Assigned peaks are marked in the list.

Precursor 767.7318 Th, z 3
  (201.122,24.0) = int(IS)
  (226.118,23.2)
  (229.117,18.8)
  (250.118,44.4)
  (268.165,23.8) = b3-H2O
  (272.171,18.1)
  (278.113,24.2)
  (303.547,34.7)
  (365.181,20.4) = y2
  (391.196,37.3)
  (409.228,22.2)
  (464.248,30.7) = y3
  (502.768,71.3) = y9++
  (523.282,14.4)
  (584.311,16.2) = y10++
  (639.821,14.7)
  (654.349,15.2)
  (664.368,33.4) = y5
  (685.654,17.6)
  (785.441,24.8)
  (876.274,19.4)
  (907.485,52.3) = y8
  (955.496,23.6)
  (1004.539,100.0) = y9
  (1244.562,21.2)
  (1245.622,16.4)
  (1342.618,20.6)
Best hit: ATLVC(pam)LISDFYPGSVTVVW(diox)K (0.40)

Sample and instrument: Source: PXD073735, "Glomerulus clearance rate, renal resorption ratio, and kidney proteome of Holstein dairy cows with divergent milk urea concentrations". The sample was prepared from Bos taurus. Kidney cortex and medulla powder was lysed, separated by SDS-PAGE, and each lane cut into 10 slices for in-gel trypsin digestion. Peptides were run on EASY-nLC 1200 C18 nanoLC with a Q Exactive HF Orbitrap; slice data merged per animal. Enzymatic digestion was performed using trypsin. The measurements were made on Q Exactive HF.